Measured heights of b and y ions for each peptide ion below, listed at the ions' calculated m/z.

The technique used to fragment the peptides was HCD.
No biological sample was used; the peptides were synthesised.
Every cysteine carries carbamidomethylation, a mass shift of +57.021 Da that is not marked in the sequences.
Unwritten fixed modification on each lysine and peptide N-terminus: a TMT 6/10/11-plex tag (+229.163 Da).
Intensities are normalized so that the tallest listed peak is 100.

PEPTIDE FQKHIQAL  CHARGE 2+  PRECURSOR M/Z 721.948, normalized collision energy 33
132.102 (2) = y1
331.198 (3) = y3
377.239 (11) = b1
444.282 (1) = y4
500.311 (84) = b4^2+
505.297 (7) = b2
556.853 (77) = b5^2+
581.341 (6) = y5
620.882 (100) = b6^2+
656.401 (49) = b7^2+
862.555 (6) = b3
938.598 (5) = y6
999.614 (7) = b4
1066.657 (4) = y7
1112.698 (3) = b5

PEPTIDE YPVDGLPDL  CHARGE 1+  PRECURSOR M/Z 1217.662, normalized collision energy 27
344.182 (7) = y3
393.234 (35) = b1
457.266 (1) = y4
490.286 (3) = b2
589.355 (11) = b3
704.382 (79) = b4
761.403 (17) = b5
825.435 (28) = y8
874.487 (100) = b6
971.540 (2) = b7
1086.567 (24) = b8

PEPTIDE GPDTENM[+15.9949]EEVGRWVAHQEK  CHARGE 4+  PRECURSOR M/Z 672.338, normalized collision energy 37
287.192 (12) = b1
317.192 (5) = y3^2+
376.276 (71) = y1
385.722 (58) = y4^2+
421.240 (11) = y5^2+
470.774 (2) = y6^2+
480.275 (6) = y10^3+
499.271 (69) = b3
505.318 (96) = y2
523.290 (5) = y11^3+
563.814 (4) = y7^2+
566.304 (4) = y12^3+
600.319 (35) = b4
633.377 (100) = y3
653.330 (5) = y14^3+
670.375 (35) = y9^2+
685.325 (5) = b16^3+
719.909 (33) = y10^2+
729.362 (52) = b5
770.436 (18) = y4
780.862 (7) = b12^2+
784.431 (38) = y11^2+
841.473 (12) = y5
843.405 (33) = b6
848.952 (26) = y12^2+
873.901 (7) = b13^2+
922.470 (5) = y13^2+
923.436 (13) = b14^2+
940.541 (3) = y6
958.954 (25) = b15^2+
1027.484 (6) = b16^2+